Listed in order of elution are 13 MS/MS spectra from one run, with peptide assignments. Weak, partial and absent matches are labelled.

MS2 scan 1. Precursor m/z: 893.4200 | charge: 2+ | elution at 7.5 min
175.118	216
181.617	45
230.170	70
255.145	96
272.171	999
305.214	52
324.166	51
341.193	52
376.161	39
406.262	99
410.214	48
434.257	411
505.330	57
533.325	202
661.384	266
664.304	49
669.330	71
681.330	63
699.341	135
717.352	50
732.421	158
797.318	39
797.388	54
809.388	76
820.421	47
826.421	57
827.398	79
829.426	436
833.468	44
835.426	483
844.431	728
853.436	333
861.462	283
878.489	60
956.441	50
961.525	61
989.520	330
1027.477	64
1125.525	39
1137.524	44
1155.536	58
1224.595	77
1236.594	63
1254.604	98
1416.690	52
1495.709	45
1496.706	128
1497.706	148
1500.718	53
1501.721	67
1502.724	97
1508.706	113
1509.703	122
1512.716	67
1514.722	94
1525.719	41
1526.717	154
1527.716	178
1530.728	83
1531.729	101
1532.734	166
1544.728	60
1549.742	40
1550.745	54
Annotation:
| m/z | ion |
|---|---|
| 175.118 | y1 +R |
| 272.171 | y2 +P |
| 797.318 | y7 |
| 434.257 | b1 +[TMTpro]-E |
| 533.325 | b2 +V |
| 661.384 | b3 +Q |
| 732.421 | b4 +A |
| 861.462 | b5 +E |
| 989.520 | b6 +Q |
| 255.145 | y2-NH3 |
| 341.193 | y3-H3PO4 |
| 699.341 | y7-H3PO4 |
| 827.398 | y8-H3PO4 |
| 956.441 | y9-H3PO4 |
| 1027.477 | y10-H3PO4 |
| 1155.536 | y11-H3PO4 |
| 1254.604 | y12-H3PO4 |
| 1416.690 | b11-H3PO4 |
| 406.262 | a1 |
| 505.330 | a2 |
| 833.468 | a5 |
| 961.525 | a6 |
| 844.431 | prec-H3PO4^2+ |
| 305.214 | tag ion |
Best candidate: [TMTpro]-EVQAEQPSSSS[Phospho]PR
Match probability: 95%
Next best: nothing close
Chemical formula: C64[13C]7H118N19[15N]2O30P
Share of listed intensity explained: 53%
From protein: RNA-binding motif protein, X-linked 2 (RBMX2, Q9Y388)
Residues: 178-190
Species: Homo sapiens

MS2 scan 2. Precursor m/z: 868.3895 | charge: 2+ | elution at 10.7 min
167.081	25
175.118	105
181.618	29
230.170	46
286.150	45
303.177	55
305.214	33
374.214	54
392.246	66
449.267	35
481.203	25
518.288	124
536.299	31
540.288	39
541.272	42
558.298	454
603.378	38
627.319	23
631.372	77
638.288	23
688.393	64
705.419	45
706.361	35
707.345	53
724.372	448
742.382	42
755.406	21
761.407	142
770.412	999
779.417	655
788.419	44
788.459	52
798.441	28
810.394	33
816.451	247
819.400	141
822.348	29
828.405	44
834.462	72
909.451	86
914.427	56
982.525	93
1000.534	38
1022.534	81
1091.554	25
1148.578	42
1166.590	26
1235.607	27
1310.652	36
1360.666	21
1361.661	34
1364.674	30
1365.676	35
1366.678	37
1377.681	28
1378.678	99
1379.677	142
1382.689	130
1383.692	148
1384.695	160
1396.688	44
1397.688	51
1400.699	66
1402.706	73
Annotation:
| m/z | ion |
|---|---|
| 175.118 | y1 +R |
| 303.177 | y2 +Q |
| 374.214 | y3 +A |
| 558.298 | y5 +PS |
| 822.348 | y7 +PS[Phospho] |
| 392.246 | b1 +[TMTpro]-S |
| 449.267 | b2 +G |
| 914.427 | b6 |
| 286.150 | y2-NH3 |
| 540.288 | y5-H2O |
| 541.272 | y5-NH3 |
| 627.319 | y6-H3PO4 |
| 724.372 | y7-H3PO4 |
| 909.451 | y9-H3PO4 |
| 1022.534 | y10-H3PO4 |
| 518.288 | b3-H3PO4 |
| 631.372 | b4-H3PO4 |
| 688.393 | b5-H3PO4 |
| 816.451 | b6-H3PO4 |
| 819.400 | prec-H3PO4^2+ |
| 305.214 | tag ion |
Best candidate: [TMTpro]-SGS[Phospho]LGQPS[Phospho]PSAQR
Match probability: 98%
Next best: nothing close
Chemical formula: C59[13C]7H113N19[15N]2O29P2
Share of listed intensity explained: 37%
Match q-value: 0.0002
From protein: Tensin-1 (TNS1, Q9HBL0)
Residues: 1221-1233
Species: Homo sapiens

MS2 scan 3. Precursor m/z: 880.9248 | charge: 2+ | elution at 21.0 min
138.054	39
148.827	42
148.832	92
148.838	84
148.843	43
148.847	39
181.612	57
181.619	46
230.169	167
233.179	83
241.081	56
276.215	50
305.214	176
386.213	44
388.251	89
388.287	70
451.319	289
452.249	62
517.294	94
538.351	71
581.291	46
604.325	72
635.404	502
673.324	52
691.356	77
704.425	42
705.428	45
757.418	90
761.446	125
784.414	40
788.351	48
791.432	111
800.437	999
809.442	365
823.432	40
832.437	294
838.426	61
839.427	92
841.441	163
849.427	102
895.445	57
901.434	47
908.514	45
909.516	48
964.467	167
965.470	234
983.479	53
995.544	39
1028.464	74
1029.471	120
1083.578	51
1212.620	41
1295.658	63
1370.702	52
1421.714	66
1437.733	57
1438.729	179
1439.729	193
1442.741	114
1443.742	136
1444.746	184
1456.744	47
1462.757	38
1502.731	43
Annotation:
| m/z | ion |
|---|---|
| 451.319 | y1 +K[TMTpro] |
| 538.351 | y2 +S |
| 635.404 | y3 +P |
| 452.249 | b1 +[TMTpro]-M[Oxidation] |
| 581.291 | b2 +E |
| 704.425 | y4-H3PO4 |
| 761.446 | y5-H3PO4 |
| 908.514 | y6-H3PO4 |
| 995.544 | y7-H3PO4 |
| 517.294 | b2-CH4SO |
| 604.325 | b3-CH4SO |
| 691.356 | b4-CH4SO |
| 838.426 | b5-CH4SO |
| 895.445 | b6-CH4SO |
| 1028.464 | b7-H3PO4 |
| 305.214 | tag ion |
| 909.516 | y6-H3PO4 13C |
Best candidate: [TMTpro]-M[Oxidation]ESSFGS[Phospho]PSK[TMTpro]
Match probability: 99%
Next best: nothing close
Chemical formula: C60[13C]14H120N13[15N]4O27PS
Share of listed intensity explained: 26%
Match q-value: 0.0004
From protein: Activating transcription factor 7-interacting protein 1 (ATF7IP, Q6VMQ6)
Residues: 471-480
Species: Homo sapiens

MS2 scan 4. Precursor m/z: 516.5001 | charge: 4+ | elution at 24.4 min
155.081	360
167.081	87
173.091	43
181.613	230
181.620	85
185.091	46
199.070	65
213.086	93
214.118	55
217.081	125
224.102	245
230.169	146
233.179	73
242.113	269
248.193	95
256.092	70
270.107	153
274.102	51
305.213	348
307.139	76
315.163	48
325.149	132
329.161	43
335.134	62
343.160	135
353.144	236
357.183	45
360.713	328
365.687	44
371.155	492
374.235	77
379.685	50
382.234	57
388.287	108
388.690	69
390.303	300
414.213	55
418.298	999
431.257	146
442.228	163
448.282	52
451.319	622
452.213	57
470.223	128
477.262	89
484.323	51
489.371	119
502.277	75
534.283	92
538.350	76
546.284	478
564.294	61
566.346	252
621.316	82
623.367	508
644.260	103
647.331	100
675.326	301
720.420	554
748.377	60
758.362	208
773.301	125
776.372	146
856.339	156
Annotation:
| m/z | ion |
|---|---|
| 451.319 | y1 +K[TMTpro] |
| 566.346 | y2 +D |
| 623.367 | y3 +G |
| 720.420 | y4 +P |
| 360.713 | y4^2+ |
| 644.260 | b3 +[TMTpro]-S[Phospho]GD |
| 773.301 | b4 +E |
| 431.257 | b2-H3PO4 |
| 546.284 | b3-H3PO4 |
| 675.326 | b4-H3PO4 |
| 776.372 | b5-H3PO4 |
| 856.339 | b5-H2O |
| 224.102 | internal-PGS-H2O |
| 242.113 | internal-PGS |
| 256.092 | internal-GSE-H2O |
| 270.107 | internal-PGD |
| 274.102 | internal-GSE |
| 343.160 | internal-TPGS |
| 371.155 | internal-PGSE |
| 470.223 | internal-PGSEV |
| 305.213 | tag ion |
Best candidate: [TMTpro]-S[Phospho]GDETPGSEVPGDK[TMTpro]
Match probability: 99%
Next best: nothing close
Chemical formula: C71[13C]14H138N17[15N]4O35P
Share of listed intensity explained: 52%
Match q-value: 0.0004
From protein: Heterogeneous nuclear ribonucleoprotein U-like protein 2 (HNRNPUL2, Q1KMD3)
Residues: 161-174
Species: Homo sapiens

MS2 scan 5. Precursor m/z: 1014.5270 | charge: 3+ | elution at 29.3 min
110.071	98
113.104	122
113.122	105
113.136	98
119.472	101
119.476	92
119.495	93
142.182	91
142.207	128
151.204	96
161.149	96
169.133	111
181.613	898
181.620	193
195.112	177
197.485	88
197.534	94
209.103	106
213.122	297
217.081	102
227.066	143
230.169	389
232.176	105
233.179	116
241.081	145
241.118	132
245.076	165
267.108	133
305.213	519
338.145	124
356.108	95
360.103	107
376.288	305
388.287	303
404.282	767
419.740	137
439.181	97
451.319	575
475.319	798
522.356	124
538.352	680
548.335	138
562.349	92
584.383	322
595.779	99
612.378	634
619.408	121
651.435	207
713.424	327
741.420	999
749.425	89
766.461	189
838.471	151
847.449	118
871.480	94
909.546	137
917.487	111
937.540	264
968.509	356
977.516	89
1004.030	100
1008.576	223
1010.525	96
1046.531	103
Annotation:
| m/z | ion |
|---|---|
| 451.319 | y1 +K[TMTpro] |
| 522.356 | y2 +A |
| 404.282 | b1 +[TMTpro]-V |
| 475.319 | b2 +A |
| 612.378 | b3 +H |
| 741.420 | b4 +E |
| 838.471 | b5 +P |
| 419.740 | b5^2+ |
| 937.540 | b6 +V |
| 1008.576 | b7 +A |
| 749.425 | y8-H3PO4^2+ |
| 968.509 | y12-H3PO4^2+ |
| 1004.030 | y13-H3PO4^2+ |
| 376.288 | a1 |
| 584.383 | a3 |
| 713.424 | a4 |
| 909.546 | a6 |
| 195.112 | internal-PP |
| 209.103 | internal-AH |
| 217.081 | internal-ES |
| 227.066 | internal-ED-H2O |
| 245.076 | internal-ED |
| 267.108 | internal-HE |
| 338.145 | internal-AHE |
| 439.181 | internal-PPED |
| 548.335 | internal-DK[TMTpro] |
| 562.349 | internal-K[TMTpro]E |
| 871.480 | internal-PPEDK[TMTpro] |
| 110.071 | H immonium |
| 305.213 | tag ion |
Best candidate: [TMTpro]-VAHEPVAPPEDK[TMTpro]ESES[Phospho]EAK[TMTpro]
Match probability: 55%
Next best: [TMTpro]-VAHEPVAPPEDK[TMTpro]ES[Phospho]ESEAK[TMTpro] (prob. 45%)
The peaks do not settle the modification site.
From protein: Phosphatidate cytidylyltransferase 2 (CDS2, O95674)
Residues: 8-26
Species: Homo sapiens

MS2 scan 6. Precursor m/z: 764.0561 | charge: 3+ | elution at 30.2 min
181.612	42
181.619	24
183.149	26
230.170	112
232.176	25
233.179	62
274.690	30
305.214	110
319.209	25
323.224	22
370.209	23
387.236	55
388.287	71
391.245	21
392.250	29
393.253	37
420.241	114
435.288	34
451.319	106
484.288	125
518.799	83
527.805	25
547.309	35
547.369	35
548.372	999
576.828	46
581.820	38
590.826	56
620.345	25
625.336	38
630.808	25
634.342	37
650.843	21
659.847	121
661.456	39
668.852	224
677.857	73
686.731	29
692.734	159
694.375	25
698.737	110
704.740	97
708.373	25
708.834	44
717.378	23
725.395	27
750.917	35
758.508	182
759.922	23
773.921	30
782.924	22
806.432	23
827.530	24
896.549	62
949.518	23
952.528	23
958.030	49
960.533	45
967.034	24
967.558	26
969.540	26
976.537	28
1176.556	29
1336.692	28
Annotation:
| m/z | ion |
|---|---|
| 451.319 | y1 +K[TMTpro] |
| 548.372 | y2 +P |
| 274.690 | y2^2+ |
| 661.456 | y3 +L |
| 758.508 | y4 +P |
| 420.241 | b1 +[TMTpro]-D |
| 484.288 | b3^2+ +K[TMTpro]D |
| 827.530 | y5-H3PO4 |
| 518.799 | b4-H3PO4^2+ |
| 547.309 | b5-H3PO4^2+ |
| 590.826 | b6-H3PO4^2+ |
| 630.808 | b6-H2O^2+ |
| 634.342 | b7-H3PO4^2+ |
| 392.250 | a1 |
| 305.214 | tag ion |
Best candidate: [TMTpro]-DK[TMTpro]DS[Phospho]GSSS[Phospho]PLPK[TMTpro]
Match probability: 90%
Next best: [TMTpro]-DK[TMTpro]DSGS[Phospho]SS[Phospho]PLPK[TMTpro] (prob. 5%)
The peaks do not settle the modification site.
Chemical formula: C74[13C]21H161N17[15N]6O36P2
Share of listed intensity explained: 47%
From protein: Glucocorticoid-induced transcript 1 protein (GLCCI1, Q86VQ1)
Residues: 391-402
Species: Homo sapiens

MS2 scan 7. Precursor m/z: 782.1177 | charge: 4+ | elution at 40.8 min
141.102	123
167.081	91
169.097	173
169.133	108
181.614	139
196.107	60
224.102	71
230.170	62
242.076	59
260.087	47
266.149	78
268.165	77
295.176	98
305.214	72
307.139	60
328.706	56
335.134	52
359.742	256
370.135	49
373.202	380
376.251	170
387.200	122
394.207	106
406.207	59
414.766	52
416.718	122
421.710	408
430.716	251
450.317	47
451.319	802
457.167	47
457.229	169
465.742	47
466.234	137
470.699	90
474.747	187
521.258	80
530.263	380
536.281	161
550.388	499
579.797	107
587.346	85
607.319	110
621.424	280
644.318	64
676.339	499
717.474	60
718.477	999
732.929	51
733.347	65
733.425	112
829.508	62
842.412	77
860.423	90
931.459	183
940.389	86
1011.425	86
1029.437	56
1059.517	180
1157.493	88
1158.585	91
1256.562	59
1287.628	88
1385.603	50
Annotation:
| m/z | ion |
|---|---|
| 451.319 | y1 +K[TMTpro] |
| 550.388 | y2 +V |
| 621.424 | y3 +A |
| 718.477 | y4 +P |
| 359.742 | y4^2+ |
| 842.412 | y14^2+ |
| 376.251 | b1 +[TMTpro]-A |
| 536.281 | b2 +C[Carbamidomethyl] |
| 607.319 | b3 +A |
| 1029.437 | b7 |
| 1157.493 | b8 +Q |
| 1256.562 | b9 +V |
| 1385.603 | b10 +E |
| 829.508 | y5-NH3 |
| 676.339 | b4-H3PO4 |
| 860.423 | b6-H3PO4 |
| 940.389 | b6-H2O |
| 931.459 | b7-H3PO4 |
| 1011.425 | b7-H2O |
| 1059.517 | b8-H3PO4 |
| 1158.585 | b9-H3PO4 |
| 1287.628 | b10-H3PO4 |
| 141.102 | internal-PA-CO |
| 169.097 | internal-PA |
| 242.076 | internal-GSD-H2O |
| 260.087 | internal-GSD |
| 268.165 | internal-PVA |
| 305.214 | tag ion |
Best candidate: [TMTpro]-AC[Carbamidomethyl]AS[Phospho]PSAQVEGS[Phospho]PVAGSDGSQPAVK[TMTpro]
Match probability: 80%
Next best: [TMTpro]-AC[Carbamidomethyl]AS[Phospho]PSAQVEGSPVAGS[Phospho]DGSQPAVK[TMTpro] (prob. 15%)
The peaks do not settle the modification site.
From protein: Leucine-rich repeat and WD repeat-containing protein 1 (LRWD1, Q9UFC0)
Residues: 248-272
Species: Homo sapiens

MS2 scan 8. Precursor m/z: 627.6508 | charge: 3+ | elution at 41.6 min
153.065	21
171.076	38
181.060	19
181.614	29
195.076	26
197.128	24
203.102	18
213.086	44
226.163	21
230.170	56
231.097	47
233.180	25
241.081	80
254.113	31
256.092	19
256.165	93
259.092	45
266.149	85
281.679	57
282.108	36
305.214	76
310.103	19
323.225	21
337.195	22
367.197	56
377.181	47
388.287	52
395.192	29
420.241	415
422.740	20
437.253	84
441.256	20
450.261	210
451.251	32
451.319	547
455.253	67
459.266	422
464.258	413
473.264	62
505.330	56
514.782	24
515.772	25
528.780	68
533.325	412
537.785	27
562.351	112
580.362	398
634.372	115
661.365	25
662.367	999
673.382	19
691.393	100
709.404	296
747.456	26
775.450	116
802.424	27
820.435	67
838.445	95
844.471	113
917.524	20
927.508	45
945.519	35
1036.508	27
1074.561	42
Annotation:
| m/z | ion |
|---|---|
| 451.319 | y1 +K[TMTpro] |
| 226.163 | y1^2+ |
| 580.362 | y2 +E |
| 709.404 | y3 +E |
| 838.445 | y4 +E |
| 420.241 | b1 +[TMTpro]-D |
| 533.325 | b2 +I |
| 662.367 | b3 +E |
| 775.450 | b4 +I |
| 562.351 | y2-H2O |
| 281.679 | y2-H2O^2+ |
| 691.393 | y3-H2O |
| 820.435 | y4-H2O |
| 844.471 | b5-H3PO4 |
| 945.519 | b6-H3PO4 |
| 1074.561 | b7-H3PO4 |
| 505.330 | a2 |
| 634.372 | a3 |
| 747.456 | a4 |
| 203.102 | internal-TE-CO |
| 213.086 | internal-TE-H2O |
| 231.097 | internal-TE |
| 241.081 | internal-EE-H2O |
| 259.092 | internal-EE |
| 305.214 | tag ion |
Best candidate: [TMTpro]-DIEIS[Phospho]TEEEK[TMTpro]
Match probability: 95%
Next best: nothing close
Chemical formula: C65[13C]14H132N13[15N]4O32P
Share of listed intensity explained: 64%
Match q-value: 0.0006
From protein: La-related protein 7 (LARP7, Q4G0J3)
Residues: 333-342
Species: Homo sapiens

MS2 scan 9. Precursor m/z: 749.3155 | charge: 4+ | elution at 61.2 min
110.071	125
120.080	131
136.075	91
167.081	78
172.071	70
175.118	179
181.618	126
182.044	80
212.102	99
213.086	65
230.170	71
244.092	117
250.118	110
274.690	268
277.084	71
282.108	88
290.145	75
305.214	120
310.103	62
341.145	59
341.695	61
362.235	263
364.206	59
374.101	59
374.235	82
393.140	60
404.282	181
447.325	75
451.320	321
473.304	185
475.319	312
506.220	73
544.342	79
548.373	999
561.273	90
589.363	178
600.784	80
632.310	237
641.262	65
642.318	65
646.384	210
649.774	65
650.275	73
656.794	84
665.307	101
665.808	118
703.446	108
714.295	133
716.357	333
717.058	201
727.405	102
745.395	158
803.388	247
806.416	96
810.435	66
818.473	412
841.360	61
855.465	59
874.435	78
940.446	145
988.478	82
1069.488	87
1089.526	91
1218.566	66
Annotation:
| m/z | ion |
|---|---|
| 175.118 | y1 +R |
| 290.145 | y2 +D |
| 506.220 | y4 +SE |
| 716.357 | y6 +PL |
| 803.388 | y7 +S |
| 940.446 | y8 +H |
| 1069.488 | y9 +E |
| 362.235 | b1 +[TMTpro]-G |
| 475.319 | b2 +L |
| 589.363 | b3 +N |
| 646.384 | b4 +G |
| 806.416 | b5 +C[Carbamidomethyl] |
| 447.325 | a2 |
| 110.071 | H immonium |
| 120.080 | F immonium |
| 136.075 | Y immonium |
| 305.214 | tag ion |
Best candidate: [TMTpro]-GLNGC[Carbamidomethyl]ES[Phospho]PDADDYFEHSPLSEDR
Match probability: 90%
Next best: [TMTpro]-GLNGC[Carbamidomethyl]ESPDADDY[Phospho]FEHSPLSEDR (prob. 10%)
The peaks do not settle the modification site.
Chemical formula: C116[13C]7H182N31[15N]2O50PS
Share of listed intensity explained: 31%
From protein: Isoform MEFA of Myocyte-specific enhancer factor 2A (MEF2A, Q02078-2)
Residues: 92-114
Species: Homo sapiens

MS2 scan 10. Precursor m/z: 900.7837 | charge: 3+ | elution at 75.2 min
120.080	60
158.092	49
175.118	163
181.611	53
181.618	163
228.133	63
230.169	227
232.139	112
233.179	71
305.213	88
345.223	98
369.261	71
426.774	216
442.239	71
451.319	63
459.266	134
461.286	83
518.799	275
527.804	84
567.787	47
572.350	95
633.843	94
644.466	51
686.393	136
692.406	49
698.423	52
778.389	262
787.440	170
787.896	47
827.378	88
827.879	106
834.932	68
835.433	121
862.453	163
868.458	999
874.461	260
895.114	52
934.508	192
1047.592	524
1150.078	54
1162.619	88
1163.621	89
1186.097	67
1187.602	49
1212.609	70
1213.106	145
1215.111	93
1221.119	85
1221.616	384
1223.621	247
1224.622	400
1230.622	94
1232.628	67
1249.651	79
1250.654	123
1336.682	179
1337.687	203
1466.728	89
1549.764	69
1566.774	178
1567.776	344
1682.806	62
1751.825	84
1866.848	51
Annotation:
| m/z | ion |
|---|---|
| 175.118 | y1 +R |
| 232.139 | y2 +G |
| 345.223 | y3 +L |
| 459.266 | y4 +N |
| 572.350 | y5 +L |
| 686.393 | y6 +N |
| 787.440 | y7 +T |
| 934.508 | y8 +F |
| 1047.592 | y9 +L |
| 1162.619 | y10 +D |
| 1249.651 | y11 +S |
| 1336.682 | y12 +S |
| 1566.774 | y14 +TE |
| 369.261 | b1^2+ +[TMTpro]-K[TMTpro] |
| 426.774 | b2^2+ +D |
| 567.787 | b4^2+ +S[Phospho]D |
| 827.378 | b9^2+ |
| 158.092 | y1-NH3 |
| 442.239 | y4-NH3 |
| 1232.628 | y11-NH3 |
| 461.286 | b3-H3PO4^2+ |
| 518.799 | b4-H3PO4^2+ |
| 633.843 | b6-H3PO4^2+ |
| 778.389 | b9-H3PO4^2+ |
| 834.932 | b10-H3PO4^2+ |
| 895.114 | prec-NH3^3+ |
| 228.133 | internal-NL |
| 120.080 | F immonium |
| 305.213 | tag ion |
| 827.879 | b9^2+ 13C |
| 835.433 | b10-H3PO4^2+ 13C |
| 1163.621 | y10 13C |
| 1337.687 | y12 13C |
Best candidate: [TMTpro]-K[TMTpro]DS[Phospho]DTESSDLFTNLNLGR
Match probability: 99%
Next best: nothing close
Chemical formula: C99[13C]14H185N26[15N]4O43P
Share of listed intensity explained: 47%
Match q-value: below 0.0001
From protein: Zinc finger protein 330 (ZNF330, Q9Y3S2)
Residues: 289-306
Species: Homo sapiens

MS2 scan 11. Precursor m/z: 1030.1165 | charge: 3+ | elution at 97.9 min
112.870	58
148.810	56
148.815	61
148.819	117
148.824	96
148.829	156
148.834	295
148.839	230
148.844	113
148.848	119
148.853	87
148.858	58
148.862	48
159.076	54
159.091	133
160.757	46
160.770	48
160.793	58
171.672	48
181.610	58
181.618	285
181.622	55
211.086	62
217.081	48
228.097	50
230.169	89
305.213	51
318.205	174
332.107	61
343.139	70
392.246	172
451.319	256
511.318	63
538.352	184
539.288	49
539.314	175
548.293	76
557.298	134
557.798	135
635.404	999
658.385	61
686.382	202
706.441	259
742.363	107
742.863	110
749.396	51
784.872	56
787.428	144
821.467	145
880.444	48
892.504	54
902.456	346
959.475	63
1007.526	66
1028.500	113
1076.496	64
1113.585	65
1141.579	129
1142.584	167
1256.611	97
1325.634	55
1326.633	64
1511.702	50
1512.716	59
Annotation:
| m/z | ion |
|---|---|
| 451.319 | y1 +K[TMTpro] |
| 538.352 | y2 +S |
| 635.404 | y3 +P |
| 318.205 | y3^2+ |
| 706.441 | y4 +A |
| 821.467 | y5 +D |
| 892.504 | y6 +A |
| 1007.526 | y7 +D |
| 392.246 | b1 +[TMTpro]-S |
| 539.314 | b2 +F |
| 686.382 | b3 +F |
| 787.428 | b4 +T |
| 902.456 | b5 +D |
| 959.475 | b6 +G |
| 1028.500 | b7-H3PO4 |
| 1141.579 | b8-H3PO4 |
| 1256.611 | b9-H3PO4 |
| 511.318 | a2 |
| 658.385 | a3 |
| 159.076 | internal-GT |
| 217.081 | internal-TD |
| 332.107 | internal-SED |
| 159.091 | W immonium |
| 305.213 | tag ion |
| 1142.584 | b8-H3PO4 13C |
Best candidate: [TMTpro]-SFFTDGS[Phospho]LDS[Phospho]WGTSEDADAPSK[TMTpro]
Match probability: 45%
Next best: [TMTpro]-SFFTDGS[Phospho]LDSWGTS[Phospho]EDADAPSK[TMTpro] (prob. 25%); [TMTpro]-SFFTDGS[Phospho]LDSWGT[Phospho]SEDADAPSK[TMTpro] (prob. 20%)
The peaks do not settle the modification site.
From protein: Rho GTPase-activating protein 23 (ARHGAP23, Q9P227)
Residues: 653-674
Species: Homo sapiens

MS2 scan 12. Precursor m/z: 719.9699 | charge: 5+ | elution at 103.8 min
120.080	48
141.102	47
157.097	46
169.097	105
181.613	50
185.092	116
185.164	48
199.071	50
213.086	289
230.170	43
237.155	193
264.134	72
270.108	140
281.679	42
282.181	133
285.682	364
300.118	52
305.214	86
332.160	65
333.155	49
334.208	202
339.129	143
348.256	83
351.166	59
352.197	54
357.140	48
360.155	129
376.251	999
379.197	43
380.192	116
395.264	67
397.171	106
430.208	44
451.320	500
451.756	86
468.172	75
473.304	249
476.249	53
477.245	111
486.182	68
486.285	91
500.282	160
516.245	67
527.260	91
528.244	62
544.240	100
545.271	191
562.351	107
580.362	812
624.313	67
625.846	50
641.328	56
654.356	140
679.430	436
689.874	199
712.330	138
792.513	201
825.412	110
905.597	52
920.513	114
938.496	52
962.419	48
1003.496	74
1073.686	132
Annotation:
| m/z | ion |
|---|---|
| 451.320 | y1 +K[TMTpro] |
| 580.362 | y2 +E |
| 679.430 | y3 +V |
| 792.513 | y4 +L |
| 905.597 | y5 +L |
| 1073.686 | y7 +PA |
| 376.251 | b1 +[TMTpro]-A |
| 473.304 | b2 +P |
| 562.351 | y2-H2O |
| 281.679 | y2-H2O^2+ |
| 920.513 | b7-H3PO4 |
| 348.256 | a1 |
| 141.102 | internal-AP-CO |
| 157.097 | internal-PS-CO |
| 169.097 | internal-AP |
| 185.092 | internal-PS |
| 213.086 | internal-PD |
| 270.108 | internal-PDG |
| 282.181 | internal-PAL |
| 300.118 | internal-SPD |
| 357.140 | internal-PDGS |
| 360.155 | internal-PDF |
| 379.197 | internal-PPPS |
| 380.192 | internal-PPGGA |
| 395.264 | internal-PALL |
| 397.171 | internal-PSPD |
| 476.249 | internal-PPPPS |
| 477.245 | internal-PPPGGA |
| 486.182 | internal-PDGSE |
| 528.244 | internal-PDFPA |
| 544.240 | internal-PSPDF |
| 641.328 | internal-PDFPAL |
| 120.080 | F immonium |
| 305.214 | tag ion |
Best candidate: [TMTpro]-APPPPSS[Phospho]PPPGGAPDGSEPSPDFPALLVEK[TMTpro]
Match probability: 65%
Next best: [TMTpro]-APPPPS[Phospho]SPPPGGAPDGSEPSPDFPALLVEK[TMTpro] (prob. 20%); [TMTpro]-APPPPSSPPPGGAPDGSEPS[Phospho]PDFPALLVEK[TMTpro] (prob. 5%)
The peaks do not settle the modification site.
From protein: Phosphatidylinositol 3-kinase regulatory subunit beta (PIK3R2, O00459)
Residues: 257-286
Species: Homo sapiens

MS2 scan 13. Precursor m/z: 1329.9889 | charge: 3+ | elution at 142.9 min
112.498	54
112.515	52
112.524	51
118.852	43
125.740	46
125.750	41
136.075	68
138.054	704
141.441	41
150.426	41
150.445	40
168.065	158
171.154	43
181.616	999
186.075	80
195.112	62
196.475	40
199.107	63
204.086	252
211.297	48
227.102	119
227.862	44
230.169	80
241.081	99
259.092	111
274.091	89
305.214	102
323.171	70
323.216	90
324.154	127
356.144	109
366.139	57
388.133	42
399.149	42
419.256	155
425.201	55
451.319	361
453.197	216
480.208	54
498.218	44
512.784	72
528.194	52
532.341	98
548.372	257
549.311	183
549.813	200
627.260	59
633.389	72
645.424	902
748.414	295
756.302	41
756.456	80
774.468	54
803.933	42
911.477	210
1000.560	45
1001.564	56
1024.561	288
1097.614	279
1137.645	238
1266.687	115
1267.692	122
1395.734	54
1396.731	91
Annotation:
| m/z | ion |
|---|---|
| 451.319 | y1 +K[TMTpro] |
| 548.372 | y2 +P |
| 645.424 | y3 +P |
| 323.216 | y3^2+ |
| 774.468 | y4 +E |
| 1000.560 | y6 +PE |
| 1097.614 | y7 +P |
| 549.311 | y7^2+ |
| 419.256 | b1 +[TMTpro]-N |
| 532.341 | b2 +I |
| 633.389 | b3 +T |
| 748.414 | b4 +D |
| 911.477 | b5 +Y |
| 1024.561 | b6 +L |
| 1137.645 | b7 +I |
| 1266.687 | b8 +E |
| 1395.734 | b9 +E |
| 756.456 | y4-H2O |
| 195.112 | internal-PP |
| 199.107 | internal-PE-CO |
| 227.102 | internal-PE |
| 241.081 | internal-EE-H2O |
| 259.092 | internal-EE |
| 323.171 | internal-GAPP |
| 324.154 | internal-PPE |
| 356.144 | internal-PEE |
| 388.133 | internal-EEE |
| 453.197 | internal-PPEE |
| 136.075 | Y immonium |
| 305.214 | tag ion |
| 549.813 | y7^2+ 13C |
| 1001.564 | y6 13C |
| 1267.692 | b8 13C |
| 1396.731 | b9 13C |
Best candidate: [TMTpro]-NITDYLIEEVSAEEEELLGS[Phospho]SGGAPPEEPPK[TMTpro]
Match probability: 35%
Next best: [TMTpro]-NITDYLIEEVS[Phospho]AEEEELLGSSGGAPPEEPPK[TMTpro] (prob. 30%); [TMTpro]-NITDYLIEEVSAEEEELLGSS[Phospho]GGAPPEEPPK[TMTpro] (prob. 30%)
The peaks do not settle the modification site.
From protein: Serrate RNA effector molecule homolog (SRRT, Q9BXP5)
Residues: 560-590
Species: Homo sapiens

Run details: Sample source (organism): Homo sapiens. Experimental condition: strain: RPE1; material: cells; tmt mix: wild type and Cdh1 mutant, barasertib and untreated. Digested with trypsin. MS2 spectra: HCD, acquired on Orbitrap Eclipse.